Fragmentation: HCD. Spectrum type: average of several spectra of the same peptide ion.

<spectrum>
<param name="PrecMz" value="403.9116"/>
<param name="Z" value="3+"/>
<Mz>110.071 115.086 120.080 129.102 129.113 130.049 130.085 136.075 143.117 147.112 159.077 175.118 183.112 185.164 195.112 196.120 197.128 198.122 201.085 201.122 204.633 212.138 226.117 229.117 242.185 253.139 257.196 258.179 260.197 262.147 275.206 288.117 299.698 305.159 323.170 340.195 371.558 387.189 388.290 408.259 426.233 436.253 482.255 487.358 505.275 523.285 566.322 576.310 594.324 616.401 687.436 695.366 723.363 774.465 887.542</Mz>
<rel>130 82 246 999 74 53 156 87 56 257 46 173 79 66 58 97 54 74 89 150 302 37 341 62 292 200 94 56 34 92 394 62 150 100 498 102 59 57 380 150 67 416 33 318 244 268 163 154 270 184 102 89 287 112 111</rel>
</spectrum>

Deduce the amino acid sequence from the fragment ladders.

The precursor, m/z 403.9116 with charge state 3+, has neutral mass 1208.713 Da.

y series, C-terminal residue first, counted from water plus a proton (19.018):
y1 147.112: +128.094 = K
y2 275.206: +128.094 = K
y3 388.290: +113.084 = L/I
y4 487.358: +99.068 = V
y5 616.401: +129.043 = E
y6 687.436: +71.035 = A
y7 774.465: +87.029 = S
From the end of the y ladder to the whole peptide (MH+): 435.26 = a stretch of undetermined residues

Reading the b ions from the N-terminus, with a proton (1.007) as the start:
b2 195.112: +194.105 = possibly P + P
b3 323.170: +128.058 = Q
b4 436.253: +113.083 = L/I
b5 523.285: +87.032 = S
b6 594.324: +71.039 = A
b7 723.363: +129.039 = E

Combined: {194.105}QLSAEVLKK. These steps give only the mass of each gap. I and L are not distinguished.

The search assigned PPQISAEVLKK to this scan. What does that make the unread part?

194.105: PP, 194.106 by calculation
The peptide's calculated mass is 1208.713 Da.

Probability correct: 99%
Assignments: {"y1-H2O": 129.102, "b3": 323.170, "b4": 436.253, "y2": 275.206, "y3": 388.290, "internal PQ": 226.117, "y4": 487.358, "internal LK": 242.185, "b7": 723.363, "b6": 594.324, "b5": 523.285, "y1": 147.112, "b5-H2O": 505.275, "y5": 616.401, "a6": 566.322, "y1-NH3": 130.085, "b6-H2O": 576.310, "y5-H2O(2+)": 299.698, "internal IS": 201.122, "a4": 408.259, "y7": 774.465, "y6": 687.436, "b3-H2O": 305.159, "y2-H2O": 257.196, "internal AE": 201.085, "a7": 695.366, "internal IS-H2O": 183.112, "internal PQ-CO": 198.122, "internal PQIS": 426.233, "internal EV": 229.117, "internal SAE": 288.117, "y10(3+)": 371.558, "b2": 195.112, "internal SAEV": 387.189, "y2-NH3": 258.179, "internal SA": 159.077}